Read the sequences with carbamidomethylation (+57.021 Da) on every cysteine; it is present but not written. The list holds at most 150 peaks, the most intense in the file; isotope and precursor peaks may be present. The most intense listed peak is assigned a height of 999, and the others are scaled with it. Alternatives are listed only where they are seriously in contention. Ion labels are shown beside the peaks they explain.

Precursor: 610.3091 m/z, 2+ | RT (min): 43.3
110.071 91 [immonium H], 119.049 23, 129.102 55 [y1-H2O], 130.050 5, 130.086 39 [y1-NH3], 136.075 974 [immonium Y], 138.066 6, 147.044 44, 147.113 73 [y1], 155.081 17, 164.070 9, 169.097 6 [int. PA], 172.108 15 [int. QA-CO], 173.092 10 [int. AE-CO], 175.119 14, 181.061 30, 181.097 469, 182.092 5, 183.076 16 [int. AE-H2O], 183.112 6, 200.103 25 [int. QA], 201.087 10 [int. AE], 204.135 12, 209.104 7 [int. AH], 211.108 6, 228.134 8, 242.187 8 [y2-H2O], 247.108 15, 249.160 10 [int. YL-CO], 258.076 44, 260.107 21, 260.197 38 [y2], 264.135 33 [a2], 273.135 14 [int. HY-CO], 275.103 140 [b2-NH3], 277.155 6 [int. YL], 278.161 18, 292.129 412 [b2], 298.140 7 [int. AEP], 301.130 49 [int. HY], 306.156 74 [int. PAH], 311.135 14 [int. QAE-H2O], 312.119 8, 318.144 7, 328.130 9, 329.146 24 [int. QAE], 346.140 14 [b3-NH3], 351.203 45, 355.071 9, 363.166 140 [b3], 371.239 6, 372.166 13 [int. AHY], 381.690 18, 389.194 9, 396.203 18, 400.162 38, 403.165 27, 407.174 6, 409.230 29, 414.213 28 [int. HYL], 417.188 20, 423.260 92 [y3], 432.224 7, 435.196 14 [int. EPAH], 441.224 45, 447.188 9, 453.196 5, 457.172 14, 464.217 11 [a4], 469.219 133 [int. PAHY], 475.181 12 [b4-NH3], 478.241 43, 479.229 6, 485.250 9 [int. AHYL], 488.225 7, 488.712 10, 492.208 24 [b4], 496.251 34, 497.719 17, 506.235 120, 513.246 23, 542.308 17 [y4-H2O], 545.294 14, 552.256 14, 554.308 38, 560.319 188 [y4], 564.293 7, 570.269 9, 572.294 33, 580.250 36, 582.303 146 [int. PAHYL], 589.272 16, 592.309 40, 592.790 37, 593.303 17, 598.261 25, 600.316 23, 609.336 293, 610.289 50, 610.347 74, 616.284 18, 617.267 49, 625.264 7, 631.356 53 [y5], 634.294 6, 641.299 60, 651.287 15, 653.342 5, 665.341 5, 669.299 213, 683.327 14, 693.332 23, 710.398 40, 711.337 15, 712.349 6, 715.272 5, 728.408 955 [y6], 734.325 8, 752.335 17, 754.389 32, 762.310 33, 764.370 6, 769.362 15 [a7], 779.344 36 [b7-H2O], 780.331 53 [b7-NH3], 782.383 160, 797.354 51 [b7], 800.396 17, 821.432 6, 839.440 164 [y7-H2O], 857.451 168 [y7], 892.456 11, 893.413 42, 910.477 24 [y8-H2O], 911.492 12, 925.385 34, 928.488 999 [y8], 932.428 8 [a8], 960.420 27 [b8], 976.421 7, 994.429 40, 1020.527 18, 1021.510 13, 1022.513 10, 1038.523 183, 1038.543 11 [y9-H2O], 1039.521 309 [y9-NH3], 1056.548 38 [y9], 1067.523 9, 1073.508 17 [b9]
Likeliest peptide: YQAEPAHYLK
Confidence: firm, 99%
Formula: C57H82N14O16 | Monoisotopic mass: 1218.6033 Da | Error: +0.3 ppm | Bonds covered: 9 of 9 | Residues whose order the peaks leave open: none

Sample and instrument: The protease here was trypsin. Instrument used: Orbitrap Exploris 480.